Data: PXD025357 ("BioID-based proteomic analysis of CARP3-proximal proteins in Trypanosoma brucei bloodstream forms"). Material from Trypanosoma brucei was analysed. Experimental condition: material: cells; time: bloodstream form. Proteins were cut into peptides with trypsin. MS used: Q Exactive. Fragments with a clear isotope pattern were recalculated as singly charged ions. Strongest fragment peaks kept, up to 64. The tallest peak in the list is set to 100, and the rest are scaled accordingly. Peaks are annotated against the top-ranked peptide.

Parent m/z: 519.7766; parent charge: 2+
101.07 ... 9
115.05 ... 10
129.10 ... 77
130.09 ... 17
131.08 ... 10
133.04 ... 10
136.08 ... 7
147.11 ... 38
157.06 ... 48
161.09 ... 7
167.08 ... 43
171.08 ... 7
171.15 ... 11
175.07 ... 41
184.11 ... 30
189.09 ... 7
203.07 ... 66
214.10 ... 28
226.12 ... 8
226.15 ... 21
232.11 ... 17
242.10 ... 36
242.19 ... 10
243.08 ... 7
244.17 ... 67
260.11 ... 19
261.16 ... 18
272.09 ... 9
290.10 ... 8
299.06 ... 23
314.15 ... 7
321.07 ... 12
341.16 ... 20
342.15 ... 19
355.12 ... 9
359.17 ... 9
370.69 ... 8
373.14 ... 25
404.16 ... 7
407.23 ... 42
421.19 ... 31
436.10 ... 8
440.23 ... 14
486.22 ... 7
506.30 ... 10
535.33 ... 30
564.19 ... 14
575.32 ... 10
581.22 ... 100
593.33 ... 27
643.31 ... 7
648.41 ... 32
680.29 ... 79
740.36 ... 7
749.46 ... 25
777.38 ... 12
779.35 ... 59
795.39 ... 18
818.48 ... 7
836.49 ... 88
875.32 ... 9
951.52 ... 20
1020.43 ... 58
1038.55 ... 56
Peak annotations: 836.49 -> y7, 129.10 -> y1-H2O, 244.17 -> y2, 203.07 -> b2, 1038.55 -> prec, 407.23 -> y3, 175.07 -> a2, 147.11 -> y1, 648.41 -> y5, 535.33 -> y4, 373.14 -> b4-H2O, 749.46 -> y6, 226.15 -> y2-H2O, 951.52 -> y8, 795.39 -> b7, 130.09 -> y1-NH3, 777.38 -> b7-H2O, 506.30 -> internal TIKY, 272.09 -> b3-H2O, 290.10 -> b3, 818.48 -> y7-H2O, 136.08 -> Y immonium, 486.22 -> b5-H2O
Putative peptide: SDSTIKYPK (confident, 99%)
Chemical formula: C46H75N11O16
Explained intensity: 45%
Cleavages seen: 8 of 8
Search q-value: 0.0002
Protein's organism: Trypanosoma brucei
Neutral mass: 1037.539 Da
Residues whose order the peaks leave open: none